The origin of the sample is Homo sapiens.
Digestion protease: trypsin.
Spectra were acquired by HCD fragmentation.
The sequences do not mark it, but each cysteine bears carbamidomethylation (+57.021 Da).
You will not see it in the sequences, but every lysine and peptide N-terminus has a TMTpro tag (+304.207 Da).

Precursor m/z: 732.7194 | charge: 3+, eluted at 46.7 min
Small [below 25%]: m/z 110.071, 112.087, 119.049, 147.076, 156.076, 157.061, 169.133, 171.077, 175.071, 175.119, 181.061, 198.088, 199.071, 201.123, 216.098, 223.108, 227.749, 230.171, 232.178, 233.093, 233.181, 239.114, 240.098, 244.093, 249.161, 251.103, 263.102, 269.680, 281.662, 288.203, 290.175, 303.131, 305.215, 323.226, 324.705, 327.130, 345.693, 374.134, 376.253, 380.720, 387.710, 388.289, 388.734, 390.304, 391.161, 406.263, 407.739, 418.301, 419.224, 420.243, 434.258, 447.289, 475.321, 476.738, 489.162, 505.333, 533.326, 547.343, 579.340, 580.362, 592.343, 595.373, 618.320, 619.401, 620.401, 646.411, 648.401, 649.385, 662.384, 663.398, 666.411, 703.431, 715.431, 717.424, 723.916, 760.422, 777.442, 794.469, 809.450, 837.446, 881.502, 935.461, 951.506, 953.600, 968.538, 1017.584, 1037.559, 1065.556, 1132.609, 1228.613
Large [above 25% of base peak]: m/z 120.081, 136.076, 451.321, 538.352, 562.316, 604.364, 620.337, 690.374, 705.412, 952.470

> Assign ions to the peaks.
451.32 y1 +K | 538.35 y2 +S | 269.68 y2++ | 666.41 y3 +Q | 794.47 y4 +Q | 881.50 y5 +S | 968.54 y6 +S | 376.25 b1 +A | 447.29 b2 +A | 562.32 b3 +D | 690.37 b4 +Q | 837.45 b5 +F | 952.47 b6 +D | 1065.56 b7 +I | 1228.61 b8 +Y | 648.40 y3-H2O | 649.39 y3-NH3 | 324.71 y3-H2O++ | 777.44 y4-NH3 | 388.73 y4-H2O++ | 951.51 y6-NH3 | 662.38 a4 | 809.45 a5 | 1037.56 a7 | 147.08 SS-CO internal | 157.06 SS-H2O internal | 175.07 SS internal | 198.09 SQ-H2O internal | 216.10 SQ internal | 223.11 YS-CO internal | 233.09 YS-H2O internal | 244.09 DQ internal | 251.10 YS internal | 263.10 FD internal | 303.13 SSQ internal | 391.16 DQF internal | 120.08 F immonium | 136.08 Y immonium | 305.22 tag ion

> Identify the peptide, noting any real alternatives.
1. AADQFDIYSSQQSK - 0.99